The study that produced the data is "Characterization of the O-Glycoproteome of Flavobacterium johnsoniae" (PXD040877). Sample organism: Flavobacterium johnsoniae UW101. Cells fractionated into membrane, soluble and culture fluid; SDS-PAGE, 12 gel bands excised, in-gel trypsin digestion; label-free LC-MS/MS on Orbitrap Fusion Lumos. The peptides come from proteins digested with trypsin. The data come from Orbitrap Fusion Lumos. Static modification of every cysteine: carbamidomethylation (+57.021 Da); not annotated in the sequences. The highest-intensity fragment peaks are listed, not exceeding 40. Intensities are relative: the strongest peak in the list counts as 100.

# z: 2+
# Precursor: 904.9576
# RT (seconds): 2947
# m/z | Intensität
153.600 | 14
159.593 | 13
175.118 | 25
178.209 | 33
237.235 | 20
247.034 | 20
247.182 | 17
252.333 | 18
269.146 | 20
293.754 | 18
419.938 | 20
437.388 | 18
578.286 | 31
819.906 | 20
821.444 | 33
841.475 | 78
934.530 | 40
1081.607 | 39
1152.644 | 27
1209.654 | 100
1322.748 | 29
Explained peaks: 175.118: y1, 821.444: y6, 934.530: y7, 1081.607: y8, 1152.644: y9, 1209.654: y10, 1322.748: y11
Proposed peptide: EDGANLGAFLYLLQER
ID confidence: strong
Modified residues: none; Chemical formula: C81H125N21O26; Theoretical neutral mass: 1807.9105 Da; Mass error: -5.4 ppm; Explained intensity: 46%; Backbone bonds with an ion: 7 of 15; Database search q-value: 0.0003; From protein: ATPase-like protein (Fjoh_3708, A5FDJ0)